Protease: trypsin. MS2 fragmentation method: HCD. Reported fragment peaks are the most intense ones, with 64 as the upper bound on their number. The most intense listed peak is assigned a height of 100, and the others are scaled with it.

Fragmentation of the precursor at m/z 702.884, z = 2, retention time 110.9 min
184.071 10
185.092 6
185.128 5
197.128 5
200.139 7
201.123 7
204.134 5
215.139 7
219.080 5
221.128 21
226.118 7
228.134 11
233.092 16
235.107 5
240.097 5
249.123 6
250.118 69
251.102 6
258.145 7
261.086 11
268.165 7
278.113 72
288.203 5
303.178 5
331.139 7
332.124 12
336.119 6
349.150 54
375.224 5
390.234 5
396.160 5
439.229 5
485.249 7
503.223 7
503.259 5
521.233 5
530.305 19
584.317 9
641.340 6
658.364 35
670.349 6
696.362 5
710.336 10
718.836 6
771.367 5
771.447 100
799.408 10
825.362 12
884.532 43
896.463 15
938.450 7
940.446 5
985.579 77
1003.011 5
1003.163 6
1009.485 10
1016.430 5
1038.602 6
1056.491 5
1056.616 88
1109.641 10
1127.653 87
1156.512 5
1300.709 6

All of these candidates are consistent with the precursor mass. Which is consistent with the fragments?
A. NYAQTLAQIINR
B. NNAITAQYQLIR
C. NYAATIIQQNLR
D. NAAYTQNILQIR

NYAATIIQQNLR, listed as C.

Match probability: 99%
Assigned peaks:
288.203  y2
530.305  y4
658.364  y5
771.447  y6
884.532  y7
985.579  y8
1056.616  y9
1127.653  y10
278.113  b2
349.150  b3
521.233  b5
641.340  y5-NH3
1038.602  y9-H2O
1109.641  y10-H2O
261.086  b2-NH3
331.139  b3-H2O
332.124  b3-NH3
503.223  b5-H2O
250.118  a2
197.128  internal TI-H2O
200.139  internal NL-CO
215.139  internal TI
228.134  internal NL
235.107  internal YA
Probable second peptide in the scan: TFM[+15.9949]ALDGYDVEK (2+), giving b2 249.123, y3 375.224, b3 396.160, y6 710.336, y7 825.362, y8 938.450, y9 1009.485, y10 1156.512